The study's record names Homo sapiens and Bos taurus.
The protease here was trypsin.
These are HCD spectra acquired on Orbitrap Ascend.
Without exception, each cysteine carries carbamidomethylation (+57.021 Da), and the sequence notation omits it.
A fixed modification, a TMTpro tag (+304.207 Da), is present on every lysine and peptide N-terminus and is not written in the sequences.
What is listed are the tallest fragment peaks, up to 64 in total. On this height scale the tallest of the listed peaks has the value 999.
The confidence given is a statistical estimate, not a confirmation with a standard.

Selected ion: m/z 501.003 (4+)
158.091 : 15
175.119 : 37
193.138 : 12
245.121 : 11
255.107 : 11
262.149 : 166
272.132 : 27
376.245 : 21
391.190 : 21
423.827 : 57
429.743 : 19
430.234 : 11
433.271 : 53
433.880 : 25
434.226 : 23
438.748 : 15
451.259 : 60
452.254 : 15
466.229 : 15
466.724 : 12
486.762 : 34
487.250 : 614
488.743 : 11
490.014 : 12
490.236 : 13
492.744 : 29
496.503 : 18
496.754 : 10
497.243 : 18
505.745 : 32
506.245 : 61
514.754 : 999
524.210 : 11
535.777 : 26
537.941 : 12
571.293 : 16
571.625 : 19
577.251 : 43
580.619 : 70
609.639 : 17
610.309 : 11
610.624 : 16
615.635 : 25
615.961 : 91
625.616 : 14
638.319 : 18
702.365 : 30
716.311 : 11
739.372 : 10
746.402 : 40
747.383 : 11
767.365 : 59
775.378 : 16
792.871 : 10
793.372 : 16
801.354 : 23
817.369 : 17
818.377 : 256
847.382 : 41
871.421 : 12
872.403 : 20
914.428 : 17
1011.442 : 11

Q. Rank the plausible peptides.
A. AGPGDRDPPTRGEESR (prob. 0.99)

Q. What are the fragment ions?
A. [(158.091, "y1-NH3"), (175.119, "y1"), (245.121, "y6 3+"), (262.149, "y2"), (272.132, "internal DR"), (376.245, "b1"), (391.190, "y3"), (429.743, "b6 2+"), (433.271, "b2"), (433.880, "y11 3+"), (452.254, "internal PPTR"), (466.229, "y8 2+"), (487.250, "b7 2+"), (496.503, "parent-H2O 4+"), (496.754, "parent-H2O 4+ M+1"), (505.745, "y9-H2O 2+"), (506.245, "y9-NH3 2+"), (514.754, "y9 2+"), (535.777, "b8 2+"), (577.251, "y5"), (580.619, "b14 3+"), (609.639, "b15 3+"), (638.319, "internal PPTRGE"), (702.365, "b5"), (817.369, "y7-NH3"), (914.428, "y8-NH3")]

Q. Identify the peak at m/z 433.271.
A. m/z: 433.271 | Ion: b2 | Description: the first 2 residues (AG), charge 1+